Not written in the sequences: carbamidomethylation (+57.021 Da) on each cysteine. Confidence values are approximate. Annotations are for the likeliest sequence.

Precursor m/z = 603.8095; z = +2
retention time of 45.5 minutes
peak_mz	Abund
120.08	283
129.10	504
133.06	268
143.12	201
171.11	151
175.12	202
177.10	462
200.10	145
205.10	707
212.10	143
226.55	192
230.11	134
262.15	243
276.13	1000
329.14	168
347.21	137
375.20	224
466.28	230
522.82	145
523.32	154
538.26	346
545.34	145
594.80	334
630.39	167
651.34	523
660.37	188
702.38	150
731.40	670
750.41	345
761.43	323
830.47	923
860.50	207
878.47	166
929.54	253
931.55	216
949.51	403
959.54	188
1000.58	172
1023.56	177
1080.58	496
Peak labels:
175.12	y1 +R
262.15	y2 +S
538.26	y4 +FE
651.34	y5 +I
750.41	y6 +V
878.47	y7 +Q
949.51	y8 +A
329.14	b3 +QEA
230.11	a2
594.80	parent-18(2+)
120.08	immonium F
First choice: QEAQVIFESR 0.99
Modified residues: none
Elemental formula: C52H83N15O18
Mass error: +0.3 ppm
Explained intensity: 26%
Cleavages seen: 7 of 9
From protein: S-layer protein (Ferpe_1923, H9UEM9)
Protein positions: 202-211
Organism: Fervidobacterium pennivorans
Observed mass: 1205.604 Da
Order not shown by the fragments: Q1-E2, F7-E8

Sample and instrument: The origin of the sample is Fervidobacterium pennivorans DSM 9078. Experimental condition: strain: DSM 9078; genome: CP003260. Protein cleavage by trypsin. Instrument of acquisition: Orbitrap Exploris 480.